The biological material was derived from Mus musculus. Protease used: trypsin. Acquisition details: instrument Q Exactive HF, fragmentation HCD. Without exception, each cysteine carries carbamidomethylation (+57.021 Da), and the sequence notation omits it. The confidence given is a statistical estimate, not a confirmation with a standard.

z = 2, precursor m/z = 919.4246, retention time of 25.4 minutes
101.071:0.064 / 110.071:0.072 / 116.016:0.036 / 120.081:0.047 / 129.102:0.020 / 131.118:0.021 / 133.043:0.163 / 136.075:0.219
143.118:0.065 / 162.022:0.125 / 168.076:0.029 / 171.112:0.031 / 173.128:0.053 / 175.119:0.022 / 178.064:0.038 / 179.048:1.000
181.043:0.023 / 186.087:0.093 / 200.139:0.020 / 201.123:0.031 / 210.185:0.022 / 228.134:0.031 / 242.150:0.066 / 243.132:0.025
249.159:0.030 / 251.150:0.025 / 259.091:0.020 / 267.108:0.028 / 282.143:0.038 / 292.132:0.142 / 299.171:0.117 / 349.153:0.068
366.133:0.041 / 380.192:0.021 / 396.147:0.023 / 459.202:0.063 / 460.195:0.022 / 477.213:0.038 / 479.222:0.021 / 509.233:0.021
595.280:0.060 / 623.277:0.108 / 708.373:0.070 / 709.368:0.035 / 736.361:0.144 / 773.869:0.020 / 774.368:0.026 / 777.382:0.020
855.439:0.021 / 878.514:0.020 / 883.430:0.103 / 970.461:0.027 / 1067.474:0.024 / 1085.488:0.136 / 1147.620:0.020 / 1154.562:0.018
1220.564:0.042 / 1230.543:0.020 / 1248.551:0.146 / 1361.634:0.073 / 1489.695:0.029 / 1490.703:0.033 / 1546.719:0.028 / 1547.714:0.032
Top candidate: GGIEEHLFSDYLQGLC
Chance of being right: 99%
Molecular formula: C81H120N20O27S
Precursor error: -0.3 ppm
Precursor neutral mass: 1836.835 Da
Order taken from the database: G1-I3, E4-H6
Peak assignments:
101.071:0.064 immonium Q / 110.071:0.072 immonium H / 116.016:0.036 unknown / 120.081:0.047 immonium F / 129.102:0.020 unknown / 131.118:0.021 unknown / 133.043:0.163 immonium C(cam) / 136.075:0.219 immonium Y
143.118:0.065 internal GI-CO / 162.022:0.125 unknown / 168.076:0.029 unknown / 171.112:0.031 internal GI / 173.128:0.053 unknown / 175.119:0.022 unknown / 178.064:0.038 unknown / 179.048:1.000 y1
181.043:0.023 unknown / 186.087:0.093 internal QG / 200.139:0.020 a3 / 201.123:0.031 unknown / 210.185:0.022 unknown / 228.134:0.031 b3 / 242.150:0.066 internal LQ / 243.132:0.025 internal IE
249.159:0.030 unknown / 251.150:0.025 internal HL / 259.091:0.020 internal EE / 267.108:0.028 internal EH / 282.143:0.038 unknown / 292.132:0.142 y2 / 299.171:0.117 internal LQG / 349.153:0.068 y3
366.133:0.041 unknown / 380.192:0.021 internal EHL / 396.147:0.023 unknown / 459.202:0.063 y4-H2O / 460.195:0.022 unknown / 477.213:0.038 y4 / 479.222:0.021 unknown / 509.233:0.021 internal IEEH
595.280:0.060 a6 / 623.277:0.108 b6 / 708.373:0.070 unknown / 709.368:0.035 unknown / 736.361:0.144 b7 / 773.869:0.020 unknown / 774.368:0.026 unknown / 777.382:0.020 unknown
855.439:0.021 a8 / 878.514:0.020 unknown / 883.430:0.103 b8 / 970.461:0.027 b9 / 1067.474:0.024 b10-H2O / 1085.488:0.136 b10 / 1147.620:0.020 unknown / 1154.562:0.018 unknown
1220.564:0.042 a11 / 1230.543:0.020 b11-H2O / 1248.551:0.146 b11 / 1361.634:0.073 b12 / 1489.695:0.029 b13 / 1490.703:0.033 b13 13C / 1546.719:0.028 b14 / 1547.714:0.032 b14 13C